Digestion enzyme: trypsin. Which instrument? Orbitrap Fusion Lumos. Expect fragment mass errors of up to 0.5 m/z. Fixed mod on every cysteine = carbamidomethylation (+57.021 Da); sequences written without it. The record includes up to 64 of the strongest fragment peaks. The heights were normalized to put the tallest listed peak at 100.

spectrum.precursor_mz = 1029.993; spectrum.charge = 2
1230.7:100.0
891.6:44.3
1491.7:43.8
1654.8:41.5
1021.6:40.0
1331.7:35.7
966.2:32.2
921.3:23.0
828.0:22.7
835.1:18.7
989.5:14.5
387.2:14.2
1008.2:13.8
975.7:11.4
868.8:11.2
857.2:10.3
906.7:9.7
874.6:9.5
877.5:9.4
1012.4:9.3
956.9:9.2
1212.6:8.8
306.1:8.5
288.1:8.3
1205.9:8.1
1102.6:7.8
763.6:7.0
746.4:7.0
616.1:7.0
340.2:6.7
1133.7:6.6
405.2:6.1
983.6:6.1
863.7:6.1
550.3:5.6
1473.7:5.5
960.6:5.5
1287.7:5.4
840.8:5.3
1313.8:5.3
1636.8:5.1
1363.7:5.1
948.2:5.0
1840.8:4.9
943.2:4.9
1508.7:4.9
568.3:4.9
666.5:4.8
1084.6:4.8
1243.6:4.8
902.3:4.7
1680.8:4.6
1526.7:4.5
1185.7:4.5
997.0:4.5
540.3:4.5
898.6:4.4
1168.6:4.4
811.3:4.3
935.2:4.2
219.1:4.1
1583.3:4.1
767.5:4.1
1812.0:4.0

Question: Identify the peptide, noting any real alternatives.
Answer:
#1 SMSVYCTPNKPSRTAMTK, very strong

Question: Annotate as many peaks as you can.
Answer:
- 1230.7: y11
- 891.6: y8
- 1491.7: y13
- 1654.8: y14
- 1331.7: y12
- 921.3: y16²⁺
- 828.0: y14²⁺
- 387.2: b4-H2O
- 906.7: b16²⁺
- 874.6: y8-NH3
- 877.5: y15²⁺
- 1012.4: a9
- 956.9: b17²⁺
- 1212.6: y11-H2O
- 306.1: b3
- 288.1: b3-H2O
- 746.4: y13²⁺
- 616.1: y11²⁺
- 1133.7: y10
- 405.2: b4
- 550.3: b5-H2O
- 1473.7: y13-H2O
- 840.8: b15²⁺
- 1313.8: y12-H2O
- 1636.8: y14-H2O
- 1840.8: y16
- 1508.7: b13
- 568.3: b5
- 666.5: y12²⁺
- 1680.8: b15
- 540.3: a5
- 1168.6: b10
- 811.3: b7-H2O
- 219.1: b2
- 1812.0: b16

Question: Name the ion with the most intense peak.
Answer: m/z 1230.7 corresponds to y11, i.e. the last 11 residues (PNKPSRTAMTK), charge 1+.

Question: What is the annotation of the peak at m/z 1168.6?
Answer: m/z: 1168.6 | Ion: b10 | Description: the first 10 residues (SMSVYCTPNK), charge 1+